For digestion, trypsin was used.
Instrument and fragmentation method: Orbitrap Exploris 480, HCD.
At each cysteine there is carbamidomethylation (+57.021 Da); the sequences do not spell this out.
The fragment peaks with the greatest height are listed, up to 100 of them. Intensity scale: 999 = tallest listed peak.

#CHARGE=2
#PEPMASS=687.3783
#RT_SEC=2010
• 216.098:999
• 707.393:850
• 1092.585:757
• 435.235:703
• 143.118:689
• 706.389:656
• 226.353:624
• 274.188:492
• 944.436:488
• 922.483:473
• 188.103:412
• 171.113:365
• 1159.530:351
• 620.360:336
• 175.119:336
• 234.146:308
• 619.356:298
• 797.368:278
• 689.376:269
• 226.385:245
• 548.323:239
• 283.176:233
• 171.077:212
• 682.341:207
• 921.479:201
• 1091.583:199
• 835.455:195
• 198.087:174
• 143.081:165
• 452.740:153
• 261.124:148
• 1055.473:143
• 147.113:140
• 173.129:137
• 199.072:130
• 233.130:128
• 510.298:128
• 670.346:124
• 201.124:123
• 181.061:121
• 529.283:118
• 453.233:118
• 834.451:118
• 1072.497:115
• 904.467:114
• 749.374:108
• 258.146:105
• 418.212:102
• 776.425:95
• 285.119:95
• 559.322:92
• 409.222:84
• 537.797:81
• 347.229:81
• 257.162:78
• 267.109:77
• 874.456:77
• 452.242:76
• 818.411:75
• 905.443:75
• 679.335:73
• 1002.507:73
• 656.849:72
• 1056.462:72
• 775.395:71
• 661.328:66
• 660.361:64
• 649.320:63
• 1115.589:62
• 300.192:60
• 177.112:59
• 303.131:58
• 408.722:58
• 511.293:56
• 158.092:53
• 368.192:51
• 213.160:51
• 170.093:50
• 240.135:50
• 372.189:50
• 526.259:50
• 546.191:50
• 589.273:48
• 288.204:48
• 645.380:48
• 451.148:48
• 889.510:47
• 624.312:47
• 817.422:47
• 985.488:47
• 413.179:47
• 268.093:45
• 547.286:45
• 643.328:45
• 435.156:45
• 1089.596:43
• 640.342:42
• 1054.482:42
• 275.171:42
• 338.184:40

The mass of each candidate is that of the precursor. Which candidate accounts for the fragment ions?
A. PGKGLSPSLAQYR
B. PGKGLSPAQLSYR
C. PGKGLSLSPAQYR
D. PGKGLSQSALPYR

D, that is, PGKGLSQSALPYR. Number of matched b and y ions: 6 for A, 6 for B, 6 for C and 10 for D.

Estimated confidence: high, 99%
Fragment ions: 158.092 [y1-NH3]; 175.119 [y1]; 240.135 [internal GLS-H2O]; 258.146 [internal GLS]; 283.176 [b3]; 285.119 [internal SQS-H2O]; 303.131 [internal SQS]; 338.184 [y2]; 408.722 [y7-H2O++]; 418.212 [y3-NH3]; 435.235 [y3]; 452.242 [y8-H2O++]; 548.323 [y4]; 619.356 [y5]; 706.389 [y6]; 817.422 [y7-NH3]; 834.451 [y7]; 921.479 [y8]; 1091.583 [y10]